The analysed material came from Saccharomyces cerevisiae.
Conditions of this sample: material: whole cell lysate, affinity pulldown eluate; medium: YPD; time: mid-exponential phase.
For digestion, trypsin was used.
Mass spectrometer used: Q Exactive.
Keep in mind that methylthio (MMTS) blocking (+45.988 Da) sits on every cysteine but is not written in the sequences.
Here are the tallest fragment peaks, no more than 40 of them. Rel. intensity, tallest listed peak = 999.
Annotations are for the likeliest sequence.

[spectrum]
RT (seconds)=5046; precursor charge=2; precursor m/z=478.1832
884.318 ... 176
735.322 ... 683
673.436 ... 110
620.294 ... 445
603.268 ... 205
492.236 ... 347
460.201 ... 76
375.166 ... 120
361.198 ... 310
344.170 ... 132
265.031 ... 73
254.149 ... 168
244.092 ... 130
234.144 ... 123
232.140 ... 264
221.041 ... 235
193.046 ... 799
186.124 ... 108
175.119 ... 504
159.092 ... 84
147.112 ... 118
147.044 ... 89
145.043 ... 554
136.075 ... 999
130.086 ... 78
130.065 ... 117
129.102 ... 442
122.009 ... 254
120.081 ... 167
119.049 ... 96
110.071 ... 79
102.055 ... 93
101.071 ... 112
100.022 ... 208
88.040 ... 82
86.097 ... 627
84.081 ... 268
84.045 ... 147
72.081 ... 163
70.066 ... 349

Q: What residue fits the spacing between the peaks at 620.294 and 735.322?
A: Between the peaks lies a gap of 115.028, matching aspartate (D), for which the residue mass is 115.027.

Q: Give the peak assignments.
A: 193.046 is a2, 735.322 is y5, 175.119 is y1, 620.294 is y4, 492.236 is y3, 361.198 is y2, 221.041 is b2, 603.268 is y4-NH3, 884.318 is y6, 84.045 is immonium Q-NH3, 344.170 is y2-NH3, 101.071 is immonium Q, 159.092 is immonium W, 88.040 is immonium D

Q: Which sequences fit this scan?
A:
1. ACDQMWR [99%]

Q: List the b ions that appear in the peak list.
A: b2.

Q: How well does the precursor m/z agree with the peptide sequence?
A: The mass error is +0.9 ppm, as the calculated m/z is 478.1828.

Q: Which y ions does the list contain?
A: y1, y2, y3, y4, y5 and y6.